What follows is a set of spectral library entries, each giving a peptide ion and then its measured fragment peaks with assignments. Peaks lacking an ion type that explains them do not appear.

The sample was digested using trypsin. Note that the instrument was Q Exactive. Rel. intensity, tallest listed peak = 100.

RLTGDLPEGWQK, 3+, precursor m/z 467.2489
129.102	28	y1-H2O
130.087	4	y1-NH3
147.113	6	y1
159.092	15	immonium W
187.144	2	int(LT-CO)
197.128	3	int(LT-H2O)
199.108	9	int(PE-CO)
215.138	3	int(LT)
216.115	3	int(GW-CO)
227.102	8	int(PE)
244.108	8	int(GW)
257.160	5	y2-H2O
258.144	11	y2-NH3
270.191	2	b2
275.171	4	y2
284.124	7	int(PEG)
355.137	2	int(EGW-H2O)
372.164	2	int(GWQ)
372.687	7	y6^2
373.150	2	int(EGW)
428.261	5	b4
470.202	3	int(PEGW)
518.273	10	y4
526.261	7	b5-NH3
543.289	100	b5
598.261	3	int(PEGWQ)
628.378	2	a6
629.299	4	y5-H2O
630.293	4	y5-NH3
647.315	8	y5
656.372	11	b6
744.368	11	y6
Est. probability: 99%

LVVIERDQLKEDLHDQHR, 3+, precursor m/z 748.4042
175.119	63	y1
185.165	100	a2
213.160	65	b2
312.177	9	y2
312.228	12	b3
346.665	25	y5^2
403.207	11	y6^2
440.237	68	y3
555.263	34	y4
692.323	37	y5
805.406	43	y6
825.490	11	b7
920.434	23	y7
953.543	11	b8
966.488	20	y15^2
1007.511	13	y16-NH3^2
1016.024	39	y16^2
1031.468	9	y8-H2O
1038.637	11	a9
1049.477	19	y8
1065.558	9	y17^2
1066.623	10	b9
1438.792	8	b12
Est. probability: 99%